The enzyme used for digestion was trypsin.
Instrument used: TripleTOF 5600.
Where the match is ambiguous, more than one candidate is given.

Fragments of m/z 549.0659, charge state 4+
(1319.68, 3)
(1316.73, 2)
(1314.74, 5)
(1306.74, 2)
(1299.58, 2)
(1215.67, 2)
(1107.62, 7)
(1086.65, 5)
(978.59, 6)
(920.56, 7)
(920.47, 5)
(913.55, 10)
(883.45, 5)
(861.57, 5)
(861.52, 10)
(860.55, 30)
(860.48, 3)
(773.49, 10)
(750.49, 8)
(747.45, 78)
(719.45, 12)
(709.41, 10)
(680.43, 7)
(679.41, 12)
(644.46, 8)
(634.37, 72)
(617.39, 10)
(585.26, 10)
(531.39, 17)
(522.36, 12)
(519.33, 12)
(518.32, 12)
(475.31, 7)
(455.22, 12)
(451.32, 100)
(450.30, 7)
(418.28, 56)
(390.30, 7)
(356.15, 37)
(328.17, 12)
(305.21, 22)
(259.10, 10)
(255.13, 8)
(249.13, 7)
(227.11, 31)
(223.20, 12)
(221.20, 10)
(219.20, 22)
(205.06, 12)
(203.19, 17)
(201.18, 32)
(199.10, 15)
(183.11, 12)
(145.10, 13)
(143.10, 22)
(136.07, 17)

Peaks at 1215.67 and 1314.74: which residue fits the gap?
Here the gap is 99.07, a match for valine (V) with its residue mass of 99.07.

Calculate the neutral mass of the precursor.
That works out to 2192.234 Da: (m/z − 1.00728) × 4.

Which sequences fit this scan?
  [iTRAQ8plex]-LSELLPEEVEAEVK[iTRAQ8plex] [high]

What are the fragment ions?
int PEE (356.15); a1 (390.30); y1 (451.32); b3 (634.37); a4 (719.45); b4 (747.45); y7 (1107.62); b8 (1215.67); b9 (1314.74)

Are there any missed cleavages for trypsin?
No missed cleavages.

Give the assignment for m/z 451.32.
At m/z 451.32: y1, corresponding to the last residue (K), charge 1+.